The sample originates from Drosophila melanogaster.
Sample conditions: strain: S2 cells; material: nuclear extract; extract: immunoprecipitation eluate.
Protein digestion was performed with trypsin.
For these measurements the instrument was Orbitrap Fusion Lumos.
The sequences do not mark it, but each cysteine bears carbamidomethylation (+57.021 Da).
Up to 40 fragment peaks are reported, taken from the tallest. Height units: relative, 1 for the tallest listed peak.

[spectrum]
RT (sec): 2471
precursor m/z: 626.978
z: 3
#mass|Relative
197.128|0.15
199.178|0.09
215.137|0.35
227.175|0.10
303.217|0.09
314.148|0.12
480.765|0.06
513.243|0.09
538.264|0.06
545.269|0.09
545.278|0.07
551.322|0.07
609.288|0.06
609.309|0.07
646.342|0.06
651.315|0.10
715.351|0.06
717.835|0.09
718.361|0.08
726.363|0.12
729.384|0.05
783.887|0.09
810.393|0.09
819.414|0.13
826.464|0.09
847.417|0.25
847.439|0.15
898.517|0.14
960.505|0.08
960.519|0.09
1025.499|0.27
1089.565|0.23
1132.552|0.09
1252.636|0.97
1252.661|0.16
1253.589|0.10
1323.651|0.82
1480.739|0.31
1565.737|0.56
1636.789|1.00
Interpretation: ELANQAYELSNDIDRK
Confidence: 99%
Could also be: n/a
Modified residues: none
Calculated mass: 1877.9119 Da
Intensity explained: 67%
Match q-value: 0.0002
Protein: Calcium binding EF-hand protein (NUCB1, O16124)
Measured neutral mass: 1877.912 Da
Stretches of unproven order: E1-L2, S10-N11, D12-D14, R15-K16
Fragment ions: 303.217 y2+; 646.342 y5+; 847.417 y7+; 960.505 y8+; 480.765 y8++; 1089.565 y9+; 545.278 y9++; 1252.636 y10+; 1323.651 y11+; 726.363 y12++; 1565.737 y13+; 1636.789 y14+; 717.835 y12-NH3++; 810.393 y14-NH3++; 538.264 b5-H2O+; 609.309 b6-H2O+; 215.137 a2+; 314.148 int. ANQ